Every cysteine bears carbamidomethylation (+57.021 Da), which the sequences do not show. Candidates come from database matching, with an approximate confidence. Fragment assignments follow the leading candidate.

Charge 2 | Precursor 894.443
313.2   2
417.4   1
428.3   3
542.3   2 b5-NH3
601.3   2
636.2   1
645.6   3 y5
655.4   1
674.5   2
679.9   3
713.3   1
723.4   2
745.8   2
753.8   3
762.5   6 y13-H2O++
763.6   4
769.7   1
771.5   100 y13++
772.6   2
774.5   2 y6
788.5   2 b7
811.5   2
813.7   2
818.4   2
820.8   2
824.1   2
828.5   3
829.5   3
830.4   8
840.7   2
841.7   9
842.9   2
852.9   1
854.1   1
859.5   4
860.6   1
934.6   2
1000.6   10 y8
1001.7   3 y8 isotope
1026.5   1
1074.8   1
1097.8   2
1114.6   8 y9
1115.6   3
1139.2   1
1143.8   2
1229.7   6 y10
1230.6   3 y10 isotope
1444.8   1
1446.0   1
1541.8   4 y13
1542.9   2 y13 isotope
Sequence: FVPSKDNPEEEVLER (prob. 99%)
Theoretical neutral mass: 1786.8737 Da
Cleavages seen: 6 of 14
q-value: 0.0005
Source protein: Joining chain of multimeric IgA and IgM (JCHAIN, E1BY93)
Protein positions: 46-60
Protein's organism: Gallus gallus

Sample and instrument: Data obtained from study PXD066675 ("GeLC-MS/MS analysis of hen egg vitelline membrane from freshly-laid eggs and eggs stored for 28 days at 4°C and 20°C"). The sample is from Gallus gallus. Conditions of this sample: strain: Lohmann Tradition laying hens; material: egg vitelline membrane; time: 28 days storage; treatment: storage at 20 °C. Protease: trypsin. Recorded on LTQ Orbitrap Velos. Expect fragment mass errors of up to 0.5 m/z.